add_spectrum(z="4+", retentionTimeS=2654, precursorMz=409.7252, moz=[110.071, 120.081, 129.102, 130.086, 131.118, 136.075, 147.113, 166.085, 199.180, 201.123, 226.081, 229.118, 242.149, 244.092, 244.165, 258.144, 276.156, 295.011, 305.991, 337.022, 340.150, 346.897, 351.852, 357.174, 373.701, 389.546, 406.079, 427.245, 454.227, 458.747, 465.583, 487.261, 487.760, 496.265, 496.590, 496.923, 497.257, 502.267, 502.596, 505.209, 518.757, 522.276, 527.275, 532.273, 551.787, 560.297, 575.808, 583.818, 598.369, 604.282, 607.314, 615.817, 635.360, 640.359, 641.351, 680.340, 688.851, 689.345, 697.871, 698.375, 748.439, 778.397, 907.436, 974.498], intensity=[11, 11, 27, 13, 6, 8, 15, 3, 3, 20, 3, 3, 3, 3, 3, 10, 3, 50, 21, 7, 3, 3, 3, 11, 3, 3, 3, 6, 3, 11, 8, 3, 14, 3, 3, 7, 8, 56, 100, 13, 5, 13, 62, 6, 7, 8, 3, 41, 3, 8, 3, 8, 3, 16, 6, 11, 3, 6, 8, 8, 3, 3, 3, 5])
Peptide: LQDLLHRLDQQEK
Confidence: confident
Modifications: none
Elemental formula: C70H118N22O23
Monoisotopic mass: 1634.8740 Da
Mass error: -1.4 ppm
Species: Homo sapiens
Residues the ladder does not order: L1-Q2, R7-D9
Ions assigned: y8^2 (527.28), y9^2 (583.82), y1-H2O (129.10), y10^2 (640.36), y1 (147.11), y1-NH3 (130.09), internal-HRLD (522.28), y7^2 (458.75), H immonium (110.07), b3 (357.17), y2-H2O (258.14), y11^2+i (698.38), y11^2 (697.87), b12^3 (497.26), y11^3 (465.58), y10^3 (427.25), y4 (532.27), y8-NH3^2 (518.76), y9^3 (389.55), b2 (242.15), y8^3 (351.85), y2 (276.16), b3-NH3 (340.15)

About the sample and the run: The sample was sourced from Homo sapiens. The proteins underwent trypsin digestion. For these spectra the fragmentation method was HCD.